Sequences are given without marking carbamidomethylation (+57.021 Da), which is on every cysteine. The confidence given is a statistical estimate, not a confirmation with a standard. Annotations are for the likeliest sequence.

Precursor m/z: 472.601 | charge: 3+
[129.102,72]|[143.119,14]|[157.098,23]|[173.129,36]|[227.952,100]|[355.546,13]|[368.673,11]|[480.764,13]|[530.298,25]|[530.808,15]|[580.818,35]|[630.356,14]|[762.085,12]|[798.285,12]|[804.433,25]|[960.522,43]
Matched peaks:
129.102  a2+
157.098  b2+
480.764  y8++
530.298  y9++
580.818  y10++
630.356  y11++
804.433  y6+
960.522  y8+
Match: GVVTVGVEDREKK (90%)
Mods: none
Calculated mass: 1414.7780 Da
Bond coverage: 5 of 12
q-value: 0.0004
Protein: Translational activator of cytochrome c oxidase 1 (LOC101703967, G5BDJ7)
Species: Heterocephalus glaber
Order not shown by the fragments: G1-V2, G6-V7, E8-K13

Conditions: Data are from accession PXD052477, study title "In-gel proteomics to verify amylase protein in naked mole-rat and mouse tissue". Species in the dataset: Mus musculus and Heterocephalus glaber. Sample details: extract: in-gel tryptic digest. Proteins were cut into peptides with trypsin. Instrument: Orbitrap Exploris 480, HCD.